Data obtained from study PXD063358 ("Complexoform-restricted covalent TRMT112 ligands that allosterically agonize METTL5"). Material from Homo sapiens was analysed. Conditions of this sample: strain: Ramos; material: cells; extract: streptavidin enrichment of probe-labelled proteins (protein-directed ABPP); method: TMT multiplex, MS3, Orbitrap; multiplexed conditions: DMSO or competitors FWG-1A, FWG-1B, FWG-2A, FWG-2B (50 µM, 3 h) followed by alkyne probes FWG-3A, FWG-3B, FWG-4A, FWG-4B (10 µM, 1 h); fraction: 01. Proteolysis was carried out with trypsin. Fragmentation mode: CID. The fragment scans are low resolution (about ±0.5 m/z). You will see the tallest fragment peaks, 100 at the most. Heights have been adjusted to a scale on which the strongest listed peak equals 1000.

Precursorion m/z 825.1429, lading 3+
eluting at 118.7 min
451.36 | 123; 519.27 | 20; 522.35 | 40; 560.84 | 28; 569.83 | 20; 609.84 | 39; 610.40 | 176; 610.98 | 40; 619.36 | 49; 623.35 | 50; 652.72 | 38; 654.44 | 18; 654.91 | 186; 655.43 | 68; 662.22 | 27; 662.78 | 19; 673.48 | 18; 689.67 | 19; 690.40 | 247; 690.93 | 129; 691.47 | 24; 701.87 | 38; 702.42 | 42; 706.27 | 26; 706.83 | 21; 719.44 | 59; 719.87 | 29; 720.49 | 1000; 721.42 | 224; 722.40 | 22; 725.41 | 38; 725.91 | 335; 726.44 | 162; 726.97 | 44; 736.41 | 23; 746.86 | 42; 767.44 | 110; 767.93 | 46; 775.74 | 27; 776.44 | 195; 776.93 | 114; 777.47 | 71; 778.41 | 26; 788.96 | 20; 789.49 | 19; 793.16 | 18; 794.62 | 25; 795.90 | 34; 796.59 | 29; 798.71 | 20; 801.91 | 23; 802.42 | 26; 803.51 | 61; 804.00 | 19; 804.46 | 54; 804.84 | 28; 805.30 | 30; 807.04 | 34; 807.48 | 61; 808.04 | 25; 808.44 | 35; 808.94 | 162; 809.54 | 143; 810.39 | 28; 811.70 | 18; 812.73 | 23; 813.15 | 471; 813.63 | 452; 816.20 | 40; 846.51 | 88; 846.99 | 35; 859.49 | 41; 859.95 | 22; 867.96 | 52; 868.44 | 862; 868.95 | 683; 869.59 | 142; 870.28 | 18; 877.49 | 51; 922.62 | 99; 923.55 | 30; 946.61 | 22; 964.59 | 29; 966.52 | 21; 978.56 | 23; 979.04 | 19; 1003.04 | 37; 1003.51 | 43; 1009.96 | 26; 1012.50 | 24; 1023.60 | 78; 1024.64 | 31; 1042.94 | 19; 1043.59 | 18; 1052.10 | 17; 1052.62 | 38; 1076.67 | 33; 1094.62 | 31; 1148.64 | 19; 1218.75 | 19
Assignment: [TMTpro]-AYSVLQATVAAATTTPTAK[TMTpro] (firm, 99%)
Modified residues: a TMTpro tag on the N-terminus and a TMTpro tag on K19
Theoretical neutral mass: 2472.4085 Da
Error: -0.7 ppm
Cleavages seen: 10 of 18
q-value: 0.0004
Residues the ladder does not order: A1-V4, L5-Q6, A7-A10
Fragment ions:
m/z 451.36: y1
m/z 522.35: y2
m/z 623.35: y3
m/z 654.91: b10++
m/z 690.40: b11++
m/z 720.49: y4
m/z 721.42: y4 M+1
m/z 725.41: b4
m/z 725.91: b12++
m/z 767.44: b13-H2O++
m/z 776.44: b13++
m/z 803.51: y5-H2O
m/z 809.54: y14-H2O++
m/z 868.44: b15-H2O++
m/z 922.62: y6
m/z 923.55: y6 M+1
m/z 966.52: b6
m/z 1023.60: y7
m/z 1024.64: y7 M+1
m/z 1076.67: y8-H2O
m/z 1094.62: y8